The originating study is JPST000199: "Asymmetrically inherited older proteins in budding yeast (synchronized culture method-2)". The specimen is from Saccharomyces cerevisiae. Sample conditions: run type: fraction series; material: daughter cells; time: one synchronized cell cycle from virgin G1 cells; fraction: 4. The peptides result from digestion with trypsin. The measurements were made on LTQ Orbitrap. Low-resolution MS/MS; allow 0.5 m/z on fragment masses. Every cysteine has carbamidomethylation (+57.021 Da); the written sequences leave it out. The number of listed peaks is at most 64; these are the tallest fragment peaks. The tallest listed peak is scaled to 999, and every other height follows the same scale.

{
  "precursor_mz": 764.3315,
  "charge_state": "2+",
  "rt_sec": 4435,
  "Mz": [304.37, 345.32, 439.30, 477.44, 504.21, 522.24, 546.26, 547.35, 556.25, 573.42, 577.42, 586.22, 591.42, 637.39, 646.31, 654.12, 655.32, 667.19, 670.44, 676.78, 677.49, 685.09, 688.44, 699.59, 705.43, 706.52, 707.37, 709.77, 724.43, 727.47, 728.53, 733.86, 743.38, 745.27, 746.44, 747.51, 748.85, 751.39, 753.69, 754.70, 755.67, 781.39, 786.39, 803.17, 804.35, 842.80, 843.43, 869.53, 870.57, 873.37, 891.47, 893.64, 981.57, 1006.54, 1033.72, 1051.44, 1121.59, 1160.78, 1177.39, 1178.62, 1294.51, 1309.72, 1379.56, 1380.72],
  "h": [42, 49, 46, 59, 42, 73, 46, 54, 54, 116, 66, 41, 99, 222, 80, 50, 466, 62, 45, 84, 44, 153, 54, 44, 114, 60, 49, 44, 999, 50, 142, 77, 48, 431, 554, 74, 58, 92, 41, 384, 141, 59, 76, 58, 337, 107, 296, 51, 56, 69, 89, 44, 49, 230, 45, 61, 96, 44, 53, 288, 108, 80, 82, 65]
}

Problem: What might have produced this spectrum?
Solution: AFMGDYLSCNESK(+6.02)
Confidence: 99%

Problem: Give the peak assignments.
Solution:
b5-H2O 504.21
b5 522.24
y11-H2O++ 646.31
y11++ 655.32
y7 843.43
y8 1006.54
y9 1121.59
y10 1178.62
y11 1309.72

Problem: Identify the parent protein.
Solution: Myosin-3 (MYO3, P36006), residues 783 to 795; the same sequence is also encoded elsewhere (other genes: 1).

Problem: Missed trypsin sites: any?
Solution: Count: 0.

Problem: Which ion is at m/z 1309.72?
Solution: The annotation at m/z 1309.72 is y11, which stands for the last 11 residues (MGDYLSCNESK), charge 1+.